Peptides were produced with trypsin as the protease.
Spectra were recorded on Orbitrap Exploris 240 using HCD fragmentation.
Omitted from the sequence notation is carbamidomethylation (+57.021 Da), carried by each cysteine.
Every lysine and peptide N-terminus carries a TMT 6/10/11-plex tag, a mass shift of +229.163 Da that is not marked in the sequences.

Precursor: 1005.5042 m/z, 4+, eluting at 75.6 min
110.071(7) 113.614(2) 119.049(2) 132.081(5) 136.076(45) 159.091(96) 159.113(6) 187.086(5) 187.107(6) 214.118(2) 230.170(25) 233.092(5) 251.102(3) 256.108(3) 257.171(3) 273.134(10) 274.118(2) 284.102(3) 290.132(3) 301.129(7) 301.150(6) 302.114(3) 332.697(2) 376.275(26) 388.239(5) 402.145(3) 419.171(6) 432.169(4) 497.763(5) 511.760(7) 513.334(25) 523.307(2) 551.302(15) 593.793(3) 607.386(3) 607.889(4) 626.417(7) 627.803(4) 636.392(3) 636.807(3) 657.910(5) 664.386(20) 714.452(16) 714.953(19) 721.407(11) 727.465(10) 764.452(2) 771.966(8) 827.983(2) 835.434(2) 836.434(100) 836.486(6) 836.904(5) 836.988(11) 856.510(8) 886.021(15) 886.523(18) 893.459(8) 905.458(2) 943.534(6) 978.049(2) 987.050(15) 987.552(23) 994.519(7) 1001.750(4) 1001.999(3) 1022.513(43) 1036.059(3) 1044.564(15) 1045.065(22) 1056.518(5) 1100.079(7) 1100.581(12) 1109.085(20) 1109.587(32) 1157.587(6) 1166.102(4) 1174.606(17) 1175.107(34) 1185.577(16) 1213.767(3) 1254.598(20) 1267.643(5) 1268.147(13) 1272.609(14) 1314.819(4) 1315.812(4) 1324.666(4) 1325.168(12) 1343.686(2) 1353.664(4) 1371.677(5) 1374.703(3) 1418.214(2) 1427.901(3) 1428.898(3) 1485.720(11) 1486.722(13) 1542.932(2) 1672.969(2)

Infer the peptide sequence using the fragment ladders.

The precursor m/z of 1005.5042 at charge 4+ translates to a neutral mass of 4017.988 Da.

The y ions, taken from the C-terminus, build up from water plus a proton (19.018):
y1 376.275: +357.257 = K(+229.16)
y2 513.334: +137.059 = H
y3 626.417: +113.083 = L/I
y4 727.465: +101.048 = T
y5 856.510: +129.045 = E
y6 1213.767: +357.257 = K(+229.16)
y7 1314.819: +101.052 = T
y8 1427.901: +113.082 = L/I
y9 1542.932: +115.031 = D
Whole peptide (MH+) minus the last y ion: 2476.06 = a gap (residues unknown)

Reading from the N-terminal end, the b series starts at a proton (1.007):
b2 388.239: +387.232 = a gap that may be A + S, or G + T, after taking off the terminal +229.16 (this step gives no order)
b3 551.302: +163.063 = Y
b4 664.386: +113.084 = L/I
b5 721.407: +57.021 = G
b6 836.434: +115.027 = D
b7 1022.513: +186.079 = W
b8 1185.577: +163.064 = Y
b9 1272.609: +87.032 = S
b10 1371.677: +99.068 = V
b11 1485.720: +114.043 = N

From b 1485.720, y 1542.932 and the neutral mass: 991.35 = a gap (residues unknown)

What the steps support is [387.232 Da]YLGDWYSVN[991.35 Da]DLTKETLHK; they leave the rest open. L = Leu or Ile.

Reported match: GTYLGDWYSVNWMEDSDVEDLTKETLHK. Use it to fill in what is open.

387.232 = [+229.1629]-GT (calculated 387.232)
991.35 = WMEDSDVE (calculated 991.359)
Calculated mass 4017.991 Da; observed 4017.988 Da.

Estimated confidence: 0.99
Labelled peaks:
- H immonium, 110.07
- Y immonium, 136.08
- W immonium, 159.09
- SV-CO internal, 159.11
- SV internal, 187.11
- VN internal, 214.12
- tag ion, 230.17
- YS-H2O internal, 233.09
- YS internal, 251.10
- y(2)++, 257.17
- NW-CO internal, 273.13
- DW-CO internal, 274.12
- NW internal, 301.13
- SVN internal, 301.15
- DW internal, 302.11
- y(1), 376.28
- b(2), 388.24
- NWM internal, 432.17
- y(2), 513.33
- a(3), 523.31
- b(3), 551.30
- y(6)++, 607.39
- y(3), 626.42
- a(4), 636.39
- y(7)++, 657.91
- b(4), 664.39
- y(8)++, 714.45
- y(8)++ isotope, 714.95
- b(5), 721.41
- y(4), 727.47
- y(9)++, 771.97
- b(6), 836.43
- y(10)++, 836.49
- y(10)++ isotope, 836.99
- y(5), 856.51
- y(11)++, 886.02
- y(11)++ isotope, 886.52
- y(12)++, 943.53
- y(13)-H2O++, 978.05
- y(13)++, 987.05
- y(13)++ isotope, 987.55
- a(7), 994.52
- b(7), 1022.51
- y(14)-NH3++, 1036.06
- y(14)++, 1044.56
- y(14)++ isotope, 1045.07
- y(15)-H2O++, 1100.08
- y(15)-NH3++, 1100.58
- y(15)++, 1109.09
- y(15)++ isotope, 1109.59
- a(8), 1157.59
- y(16)-NH3++, 1166.10
- y(16)++, 1174.61
- y(16)++ isotope, 1175.11
- b(8), 1185.58
- y(6), 1213.77
- b(9)-H2O, 1254.60
- y(17)++, 1267.64
- y(17)++ isotope, 1268.15
- b(9), 1272.61
- y(7), 1314.82
- y(7) isotope, 1315.81
- y(18)++, 1324.67
- y(18)++ isotope, 1325.17
- a(10), 1343.69
- b(10)-H2O, 1353.66
- b(10), 1371.68
- y(8), 1427.90
- y(8) isotope, 1428.90
- b(11), 1485.72
- b(11) isotope, 1486.72
- y(9), 1542.93